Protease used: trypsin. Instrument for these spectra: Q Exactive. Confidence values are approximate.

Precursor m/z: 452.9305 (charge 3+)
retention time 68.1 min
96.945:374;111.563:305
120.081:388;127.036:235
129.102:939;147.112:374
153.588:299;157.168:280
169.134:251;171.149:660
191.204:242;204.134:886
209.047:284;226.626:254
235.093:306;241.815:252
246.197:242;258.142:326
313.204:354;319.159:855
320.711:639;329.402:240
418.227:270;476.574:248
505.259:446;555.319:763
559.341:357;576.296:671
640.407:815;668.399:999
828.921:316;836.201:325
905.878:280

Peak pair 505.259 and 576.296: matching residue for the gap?
Observed 71.037, residue mass 71.037, matched to alanine (A).

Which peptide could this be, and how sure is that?
LRLDGLIASVDGK (confidence 0.99)

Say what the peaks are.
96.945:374 ?;111.563:305 ?
120.081:388 ?;127.036:235 ?
129.102:939 y1-H2O;147.112:374 y1
153.588:299 ?;157.168:280 ?
169.134:251 ?;171.149:660 ?
191.204:242 ?;204.134:886 y2
209.047:284 ?;226.626:254 ?
235.093:306 ?;241.815:252 ?
246.197:242 ?;258.142:326 int. ASV
313.204:354 ?;319.159:855 y3
320.711:639 ?;329.402:240 ?
418.227:270 y4;476.574:248 ?
505.259:446 y5;555.319:763 b5
559.341:357 ?;576.296:671 y6
640.407:815 a6;668.399:999 b6
828.921:316 ?;836.201:325 ?
905.878:280 ?

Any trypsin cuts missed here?
1 missed: after R2.

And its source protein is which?
Porphobilinogen deaminase (hemC, A0A0K2GB73), residues 263 to 275.